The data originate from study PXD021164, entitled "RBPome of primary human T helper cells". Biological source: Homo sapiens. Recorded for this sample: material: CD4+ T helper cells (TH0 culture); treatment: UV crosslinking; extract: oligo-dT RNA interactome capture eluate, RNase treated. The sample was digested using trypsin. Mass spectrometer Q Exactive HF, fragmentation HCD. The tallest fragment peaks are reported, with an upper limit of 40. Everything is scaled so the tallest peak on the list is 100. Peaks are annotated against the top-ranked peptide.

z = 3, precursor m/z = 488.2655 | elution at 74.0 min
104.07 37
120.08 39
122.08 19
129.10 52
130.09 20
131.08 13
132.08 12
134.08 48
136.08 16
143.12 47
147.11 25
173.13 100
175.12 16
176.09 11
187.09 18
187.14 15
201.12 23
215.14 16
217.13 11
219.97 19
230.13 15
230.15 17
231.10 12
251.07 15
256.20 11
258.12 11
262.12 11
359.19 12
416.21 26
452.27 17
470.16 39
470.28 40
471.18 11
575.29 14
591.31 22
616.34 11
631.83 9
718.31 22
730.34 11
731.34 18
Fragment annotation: immonium F 120.08, y1-18 129.10, y1-17 130.09, y1 147.11, a2 173.13, b2 201.12, y3 416.21, y9(2+) 575.29, y10(2+) 631.83
Matches:
  TVITEEFKVPD(+57.02)K - 15%
  TVITEE(+57.02)FKVPDK - 10%
  TVITE(+57.02)EFKVPDK - 5%